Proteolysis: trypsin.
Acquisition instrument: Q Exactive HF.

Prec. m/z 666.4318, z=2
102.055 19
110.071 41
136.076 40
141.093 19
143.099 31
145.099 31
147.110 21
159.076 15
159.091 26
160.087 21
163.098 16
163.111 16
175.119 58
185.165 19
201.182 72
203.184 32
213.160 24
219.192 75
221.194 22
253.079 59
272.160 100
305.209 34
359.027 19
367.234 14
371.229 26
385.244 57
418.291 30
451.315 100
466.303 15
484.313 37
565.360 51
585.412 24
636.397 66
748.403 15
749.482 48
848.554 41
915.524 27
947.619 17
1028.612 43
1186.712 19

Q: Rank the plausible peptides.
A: SAILVVLANK[iTRAQ8plex] (99%)

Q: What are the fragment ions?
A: {"159.076": "b2", "272.160": "b3", "367.234": "b4-18", "385.244": "b4", "451.315": "y1", "466.303": "b5-18", "484.313": "b5", "565.360": "y2", "636.397": "y3", "749.482": "y4", "848.554": "y5", "947.619": "y6"}